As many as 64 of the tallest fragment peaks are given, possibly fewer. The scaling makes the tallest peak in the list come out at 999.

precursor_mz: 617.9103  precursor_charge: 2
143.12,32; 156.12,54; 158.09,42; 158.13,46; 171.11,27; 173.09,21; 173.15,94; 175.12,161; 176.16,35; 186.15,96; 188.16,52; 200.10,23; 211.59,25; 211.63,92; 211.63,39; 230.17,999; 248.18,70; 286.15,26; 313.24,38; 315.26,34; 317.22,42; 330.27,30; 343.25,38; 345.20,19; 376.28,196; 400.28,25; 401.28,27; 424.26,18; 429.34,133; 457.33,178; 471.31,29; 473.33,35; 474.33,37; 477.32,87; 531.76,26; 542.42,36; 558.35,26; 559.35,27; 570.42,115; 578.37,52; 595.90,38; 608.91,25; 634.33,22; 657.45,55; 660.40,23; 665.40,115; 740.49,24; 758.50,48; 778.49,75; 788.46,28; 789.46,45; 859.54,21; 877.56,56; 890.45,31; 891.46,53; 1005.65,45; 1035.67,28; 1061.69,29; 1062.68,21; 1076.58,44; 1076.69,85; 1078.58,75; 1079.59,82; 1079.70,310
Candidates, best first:
1. K[+229.1629]VISTTK[+229.1629] (confidence 90%)
Modified residues: a TMT 6/10/11-plex tag on K1 and a TMT 6/10/11-plex tag on K7; Elemental formula: C50[13C]8H105N11[15N]2O15; Intensity explained: 49%; Measured neutral mass: 1233.806 Da
Matched peaks:
* 230.17 = tag ion
* 330.27 = a1
* 376.28 = y1
* 429.34 = a2
* 457.33 = b2
* 477.32 = y2
* 542.42 = a3
* 570.42 = b3
* 578.37 = y3
* 608.91 = parent-18^2
* 657.45 = b4
* 665.40 = y4
* 740.49 = b5-18
* 758.50 = b5
* 778.49 = y5
* 859.54 = b6
* 877.56 = y6

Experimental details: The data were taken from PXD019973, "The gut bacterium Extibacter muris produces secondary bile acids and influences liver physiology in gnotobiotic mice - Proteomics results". Source organism: Mus musculus. Experimental condition: material: liver. Protein cleavage by trypsin. The instrument in this experiment was Q Exactive HF.